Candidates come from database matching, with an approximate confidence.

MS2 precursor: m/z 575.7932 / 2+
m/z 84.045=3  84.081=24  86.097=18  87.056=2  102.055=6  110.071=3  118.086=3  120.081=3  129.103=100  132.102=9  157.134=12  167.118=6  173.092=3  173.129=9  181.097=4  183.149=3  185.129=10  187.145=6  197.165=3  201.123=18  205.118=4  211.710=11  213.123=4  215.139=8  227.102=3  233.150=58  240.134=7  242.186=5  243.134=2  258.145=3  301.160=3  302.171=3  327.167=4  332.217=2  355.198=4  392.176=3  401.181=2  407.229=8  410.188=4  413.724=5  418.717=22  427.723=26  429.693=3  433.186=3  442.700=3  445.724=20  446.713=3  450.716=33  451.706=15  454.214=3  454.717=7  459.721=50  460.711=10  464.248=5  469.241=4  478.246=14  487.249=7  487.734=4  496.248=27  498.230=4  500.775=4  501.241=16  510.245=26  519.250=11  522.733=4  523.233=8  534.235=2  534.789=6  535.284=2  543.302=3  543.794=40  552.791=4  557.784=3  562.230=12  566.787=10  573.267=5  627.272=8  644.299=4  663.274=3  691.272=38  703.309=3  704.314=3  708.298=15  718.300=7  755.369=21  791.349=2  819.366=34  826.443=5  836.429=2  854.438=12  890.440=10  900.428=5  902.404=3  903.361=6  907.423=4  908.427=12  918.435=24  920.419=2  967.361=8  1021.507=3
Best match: REM[Oxidation]EEKVTL
Confidence: 0.99
Lower-ranked matches: n/a
Molecular formula: C47H83N13O18S
Precursor error: +1.6 ppm
Explained intensity: 47%
Bonds covered: 6 of 8
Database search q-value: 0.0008
Source protein: Serine/threonine-protein kinase Nek9 (NEK9, Q8TD19)
Location: 313-321
Precursor neutral mass: 1149.572 Da
Order taken from the database: R1-M3
Identified fragments:
Imm-E-H2O	84.05
Imm-K-NH3	84.08
Imm-L/I	86.10
Imm-E	102.06
y(1)	132.10
y(2)-H2O	215.14
y(2)	233.15
y(3)	332.22
b(6)-H2O(2+)	401.18
b(6)(2+)	410.19
b(3)	433.19
b(7)-H2O(2+)	450.72
b(7)(2+)	459.72
b(4)-CH4SO	498.23
b(8)-H2O(2+)	501.24
b(8)(2+)	510.25
a(4)	534.24
p-CH4SO(2+)	543.79
b(4)	562.23
p-H2O(2+)	566.79
b(5)-CH4SO	627.27
a(5)	663.27
b(5)	691.27
b(6)-CH4SO	755.37
b(6)	819.37
b(7)-CH4SO	854.44
a(7)	890.44
b(7)-H2O	900.43
b(7)	918.44

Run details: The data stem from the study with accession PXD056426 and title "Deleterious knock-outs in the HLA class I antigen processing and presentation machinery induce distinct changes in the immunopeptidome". The material is from Homo sapiens. Experimental condition: strain: HAP1; material: cultured cells; extract: HLA class I immunopeptides (W6/32 immunoprecipitation). Proteolytic digestion was not part of the sample preparation. For these measurements the instrument was Q Exactive HF and fragmentation was done by HCD.